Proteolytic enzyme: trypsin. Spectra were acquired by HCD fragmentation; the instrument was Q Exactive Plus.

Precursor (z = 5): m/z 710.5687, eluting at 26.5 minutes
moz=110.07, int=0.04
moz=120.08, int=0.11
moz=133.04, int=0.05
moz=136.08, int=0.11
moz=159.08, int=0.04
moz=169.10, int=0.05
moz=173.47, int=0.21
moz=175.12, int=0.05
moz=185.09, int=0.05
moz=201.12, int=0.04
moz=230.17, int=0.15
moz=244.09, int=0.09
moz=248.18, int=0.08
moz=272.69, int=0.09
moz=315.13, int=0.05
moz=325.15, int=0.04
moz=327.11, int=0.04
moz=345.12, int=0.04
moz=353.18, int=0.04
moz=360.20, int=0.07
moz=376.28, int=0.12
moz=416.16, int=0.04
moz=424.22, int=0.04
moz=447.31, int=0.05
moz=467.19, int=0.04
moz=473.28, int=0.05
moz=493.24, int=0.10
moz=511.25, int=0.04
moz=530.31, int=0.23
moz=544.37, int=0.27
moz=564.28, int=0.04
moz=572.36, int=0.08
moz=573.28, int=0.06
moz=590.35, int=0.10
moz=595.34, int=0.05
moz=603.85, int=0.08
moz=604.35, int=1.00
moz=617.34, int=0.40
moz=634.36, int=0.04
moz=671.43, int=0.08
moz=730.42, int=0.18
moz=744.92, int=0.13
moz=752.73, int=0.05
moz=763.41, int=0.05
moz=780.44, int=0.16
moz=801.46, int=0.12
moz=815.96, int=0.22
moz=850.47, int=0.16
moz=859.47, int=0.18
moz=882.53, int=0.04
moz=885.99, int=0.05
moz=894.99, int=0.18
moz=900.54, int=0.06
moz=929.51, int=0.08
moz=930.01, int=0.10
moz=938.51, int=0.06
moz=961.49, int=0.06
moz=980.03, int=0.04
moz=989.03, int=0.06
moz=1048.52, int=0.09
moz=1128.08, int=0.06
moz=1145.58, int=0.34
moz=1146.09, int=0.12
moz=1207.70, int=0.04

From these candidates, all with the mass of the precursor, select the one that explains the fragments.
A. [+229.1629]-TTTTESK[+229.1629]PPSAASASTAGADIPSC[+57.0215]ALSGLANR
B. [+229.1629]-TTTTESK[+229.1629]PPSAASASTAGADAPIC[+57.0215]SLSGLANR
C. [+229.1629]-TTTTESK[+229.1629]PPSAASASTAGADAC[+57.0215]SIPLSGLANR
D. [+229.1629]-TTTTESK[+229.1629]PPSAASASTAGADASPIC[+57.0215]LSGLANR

A

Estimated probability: 0.99
Fragment matches:
  133.04 immonium C(cam)
  159.08 internal-SA
  175.12 y1
  185.09 internal-PS
  201.12 internal-LS
  230.17 whole tag
  244.09 internal-GAD
  315.13 internal-AGAD
  327.11 internal-PSC[+57.0215]-18
  345.12 internal-PSC[+57.0215]
  353.18 internal-PPSA
  360.20 y3
  416.16 internal-PSC[+57.0215]A
  424.22 internal-PPSAA
  473.28 y4
  511.25 internal-PPSAAS
  530.31 y5
  595.34 b7-18^2
  604.35 b7^2
  617.34 y6
  634.36 b4
  730.42 y7
  744.92 b10^2
  763.41 b5
  780.44 b11^2
  801.46 y8
  815.96 b12^2
  850.47 b13-18^2
  859.47 b13^2
  885.99 b14-18^2
  894.99 b14^2
  929.51 b15-18^2
  930.01 b15-18^2 13C
  938.51 b15^2
  961.49 y9
  980.03 b16-18^2
  989.03 b16^2
  1048.52 y10
  1145.58 y11
  1146.09 b20^2
  1207.70 b7